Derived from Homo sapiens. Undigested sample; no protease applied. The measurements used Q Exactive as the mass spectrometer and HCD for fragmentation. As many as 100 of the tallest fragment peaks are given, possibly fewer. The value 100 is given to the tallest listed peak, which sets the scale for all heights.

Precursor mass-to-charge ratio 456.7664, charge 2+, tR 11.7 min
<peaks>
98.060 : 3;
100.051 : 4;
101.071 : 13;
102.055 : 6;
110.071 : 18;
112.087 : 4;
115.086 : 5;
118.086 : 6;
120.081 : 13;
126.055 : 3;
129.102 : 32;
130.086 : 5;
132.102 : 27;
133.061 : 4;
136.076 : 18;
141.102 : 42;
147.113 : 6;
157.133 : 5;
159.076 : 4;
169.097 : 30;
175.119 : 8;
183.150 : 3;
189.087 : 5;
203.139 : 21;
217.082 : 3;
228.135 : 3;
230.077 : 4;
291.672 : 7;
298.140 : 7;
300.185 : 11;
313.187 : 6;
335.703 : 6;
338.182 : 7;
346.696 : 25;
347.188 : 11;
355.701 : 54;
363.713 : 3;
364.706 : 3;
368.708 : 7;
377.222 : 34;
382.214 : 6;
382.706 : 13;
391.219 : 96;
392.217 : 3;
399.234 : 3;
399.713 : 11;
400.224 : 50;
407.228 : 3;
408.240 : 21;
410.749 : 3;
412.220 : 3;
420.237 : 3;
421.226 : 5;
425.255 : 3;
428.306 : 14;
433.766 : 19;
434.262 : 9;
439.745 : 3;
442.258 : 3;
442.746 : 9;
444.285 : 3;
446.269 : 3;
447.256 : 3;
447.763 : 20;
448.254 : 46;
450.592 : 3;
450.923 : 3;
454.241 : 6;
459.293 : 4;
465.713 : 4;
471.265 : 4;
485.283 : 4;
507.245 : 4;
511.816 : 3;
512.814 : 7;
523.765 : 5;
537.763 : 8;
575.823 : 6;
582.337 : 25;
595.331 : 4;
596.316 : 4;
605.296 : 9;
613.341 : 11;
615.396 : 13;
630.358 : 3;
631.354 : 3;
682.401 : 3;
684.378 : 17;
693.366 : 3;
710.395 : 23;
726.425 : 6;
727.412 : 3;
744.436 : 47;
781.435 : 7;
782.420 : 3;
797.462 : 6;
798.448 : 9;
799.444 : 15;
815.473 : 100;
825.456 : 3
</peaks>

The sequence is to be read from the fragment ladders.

Precursor: m/z 456.7664; charge: 2+; neutral mass: 911.518 Da.

The y-ion series, read from the C-terminus, with a start of 19.018 (water plus a proton):
y1 132.102: +113.084 = L/I
y2 203.139: +71.037 = A
y4 459.293: +256.154 = a gap that may be K + Q (this step gives no order)
y5 615.396: +156.103 = R
y6 744.436: +129.040 = E
y7 815.473: +71.037 = A
Remaining mass between the last y ion and MH+: 97.05 = P

b-ion ladder, read starting at the N-terminus, from a single proton (1.007):
b2 169.097: +168.090 = a gap that may be A + P (this step gives no order)
b3 298.140: +129.043 = E
b4 454.241: +156.101 = R
b5 582.337: +128.096 = K
b6 710.395: +128.058 = Q
b7 781.435: +71.040 = A
MH+ minus water minus the last b ion: 113.08 = L/I

Spectrum assigned to PAERKQAL (calc. 911.519 Da). The mass differences alone cannot distinguish L from I.

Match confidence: almost certain
Ions assigned: 101.071 -> Q immonium, 102.055 -> E immonium, 112.087 -> R-NH3 immonium, 132.102 -> y(1), 141.102 -> a(2), 169.097 -> b(2), 203.139 -> y(2), 291.672 -> b(5)++, 298.140 -> b(3), 313.187 -> y(3)-H2O, 346.696 -> b(6)-H2O++, 347.188 -> b(6)-NH3++, 355.701 -> b(6)++, 363.713 -> y(6)-H2O++, 382.214 -> b(7)-H2O++, 382.706 -> b(7)-NH3++, 391.219 -> b(7)++, 399.234 -> y(7)-H2O++, 408.240 -> y(7)++, 447.763 -> parent-H2O++, 448.254 -> parent-NH3++, 454.241 -> b(4), 459.293 -> y(4), 485.283 -> int. AERK, 582.337 -> b(5), 615.396 -> y(5), 682.401 -> a(6), 693.366 -> b(6)-NH3, 710.395 -> b(6), 726.425 -> y(6)-H2O, 727.412 -> y(6)-NH3, 744.436 -> y(6), 781.435 -> b(7), 797.462 -> y(7)-H2O, 798.448 -> y(7)-NH3, 815.473 -> y(7)